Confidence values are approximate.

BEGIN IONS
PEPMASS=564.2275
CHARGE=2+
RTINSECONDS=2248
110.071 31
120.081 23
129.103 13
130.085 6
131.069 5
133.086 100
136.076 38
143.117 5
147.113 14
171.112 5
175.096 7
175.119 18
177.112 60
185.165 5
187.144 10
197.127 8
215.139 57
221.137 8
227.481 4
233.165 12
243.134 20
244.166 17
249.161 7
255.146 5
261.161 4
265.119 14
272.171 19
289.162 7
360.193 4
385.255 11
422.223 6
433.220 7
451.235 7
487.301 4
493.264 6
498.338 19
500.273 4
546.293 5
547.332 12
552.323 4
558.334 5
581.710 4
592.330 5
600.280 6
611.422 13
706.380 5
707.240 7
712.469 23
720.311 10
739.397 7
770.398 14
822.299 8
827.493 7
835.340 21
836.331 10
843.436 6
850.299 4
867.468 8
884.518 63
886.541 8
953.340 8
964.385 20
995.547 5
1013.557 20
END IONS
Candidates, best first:
- YEDMAAFMK with a sodium ion in place of a proton (+21.982 Da) (unlocalised) 65%
- another sequence or form 35%
Observed mass: 1126.440 Da
Peaks accounted for: 120.081: F immonium, 129.103: y1-H2O, 130.085: y1-NH3, 136.076: Y immonium, 147.113: y1, 265.119: a2, 835.340: y7, 850.299: b7, 964.385: y8

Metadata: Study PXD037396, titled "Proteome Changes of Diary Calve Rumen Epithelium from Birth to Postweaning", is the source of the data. Biological source: Bos taurus. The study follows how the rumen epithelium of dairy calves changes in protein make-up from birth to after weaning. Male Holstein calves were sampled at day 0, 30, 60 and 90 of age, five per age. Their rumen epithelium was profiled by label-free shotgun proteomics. Sample conditions: strain: Holstein; material: rumen epithelium. Digestion enzyme: trypsin. These are HCD spectra acquired on Q Exactive HF.